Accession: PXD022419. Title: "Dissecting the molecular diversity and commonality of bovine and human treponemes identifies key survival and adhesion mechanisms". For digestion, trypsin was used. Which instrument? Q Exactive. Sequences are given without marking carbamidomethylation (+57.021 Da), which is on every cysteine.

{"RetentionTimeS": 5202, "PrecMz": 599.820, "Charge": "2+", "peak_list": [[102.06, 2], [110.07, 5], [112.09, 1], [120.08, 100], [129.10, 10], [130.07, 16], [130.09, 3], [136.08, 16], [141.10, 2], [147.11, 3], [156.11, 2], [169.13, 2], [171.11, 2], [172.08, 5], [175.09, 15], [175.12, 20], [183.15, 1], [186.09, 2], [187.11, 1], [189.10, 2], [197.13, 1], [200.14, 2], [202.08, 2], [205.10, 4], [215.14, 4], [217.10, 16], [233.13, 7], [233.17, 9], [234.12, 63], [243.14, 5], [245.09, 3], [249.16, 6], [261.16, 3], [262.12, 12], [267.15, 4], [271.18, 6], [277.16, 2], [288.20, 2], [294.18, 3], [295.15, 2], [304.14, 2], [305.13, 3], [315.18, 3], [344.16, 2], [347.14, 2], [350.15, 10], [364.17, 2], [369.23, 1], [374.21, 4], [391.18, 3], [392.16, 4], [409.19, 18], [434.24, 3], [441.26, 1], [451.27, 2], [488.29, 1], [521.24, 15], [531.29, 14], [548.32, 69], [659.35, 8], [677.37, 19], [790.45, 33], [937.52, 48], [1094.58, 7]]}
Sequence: NFFIEPYIR (prob. 99%)
Modifications: none | Formula: C59H83N13O14 | Intensity explained: 76% | Cleavages seen: 7 of 8 | Precursor neutral mass: 1197.625 Da | Residues whose order the peaks leave open: N1-F2
Fragment assignments: immonium E = 102.06; immonium R-NH3 = 112.09; immonium F = 120.08; immonium Y = 136.08; y1 = 175.12; int(IE-CO) = 215.14; int(FI-CO) = 233.17; a2 = 234.12; int(IE) = 243.14; b2-NH3 = 245.09; int(YI-CO) = 249.16; int(FI) = 261.16; b2 = 262.12; int(FF-CO) = 267.15; y2-NH3 = 271.18; int(YI) = 277.16; y2 = 288.20; int(FF) = 295.15; int(PYI) = 374.21; b3-H2O = 391.18; b3-NH3 = 392.16; b3 = 409.19; y3-NH3 = 434.24; y3 = 451.27; y4-NH3 = 531.29; y4 = 548.32; y5-H2O = 659.35; y5 = 677.37; y6 = 790.45; y7 = 937.52